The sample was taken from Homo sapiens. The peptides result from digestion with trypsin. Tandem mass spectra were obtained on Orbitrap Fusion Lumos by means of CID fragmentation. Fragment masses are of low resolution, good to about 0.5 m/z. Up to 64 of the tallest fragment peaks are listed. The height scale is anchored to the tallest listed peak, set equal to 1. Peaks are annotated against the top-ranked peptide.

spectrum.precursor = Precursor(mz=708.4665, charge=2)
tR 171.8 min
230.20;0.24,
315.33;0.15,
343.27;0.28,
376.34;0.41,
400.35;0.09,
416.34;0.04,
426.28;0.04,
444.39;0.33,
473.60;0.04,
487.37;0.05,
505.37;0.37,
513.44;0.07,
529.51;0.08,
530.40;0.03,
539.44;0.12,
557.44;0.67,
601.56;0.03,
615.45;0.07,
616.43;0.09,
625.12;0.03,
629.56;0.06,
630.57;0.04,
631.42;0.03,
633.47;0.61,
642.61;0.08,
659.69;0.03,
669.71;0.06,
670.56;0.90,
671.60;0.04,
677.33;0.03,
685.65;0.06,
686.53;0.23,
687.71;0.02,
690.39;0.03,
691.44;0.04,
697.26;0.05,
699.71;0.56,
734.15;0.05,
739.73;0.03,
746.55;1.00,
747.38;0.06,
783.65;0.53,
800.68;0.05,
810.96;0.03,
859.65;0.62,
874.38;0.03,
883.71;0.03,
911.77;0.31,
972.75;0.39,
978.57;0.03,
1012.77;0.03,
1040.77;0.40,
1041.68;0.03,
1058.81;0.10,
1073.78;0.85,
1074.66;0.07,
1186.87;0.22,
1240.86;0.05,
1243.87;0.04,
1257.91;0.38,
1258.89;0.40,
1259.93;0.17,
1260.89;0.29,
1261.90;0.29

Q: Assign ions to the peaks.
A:
mz,ion
315.33,a1
343.27,b1
376.34,y1
416.34,a2
444.39,b2
487.37,y2-H2O
505.37,y2
529.51,a3
539.44,b3-H2O
557.44,b3
615.45,y3-H2O
616.43,y3-NH3
633.47,y3
642.61,a4
670.56,b4
671.60,b4 13C
699.71,precursor-H2O^2
746.55,y4
747.38,y4 13C
783.65,b5
859.65,y5
883.71,a6
911.77,b6
972.75,y6
1012.77,a7
1040.77,b7
1041.68,b7 13C
1073.78,y7
1074.66,y7 13C

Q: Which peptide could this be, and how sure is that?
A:
#1 [TMT6plex]-LTLILQEK[TMT6plex] (99%)

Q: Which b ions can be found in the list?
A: b1, b2, b3, b4, b5, b6 and b7.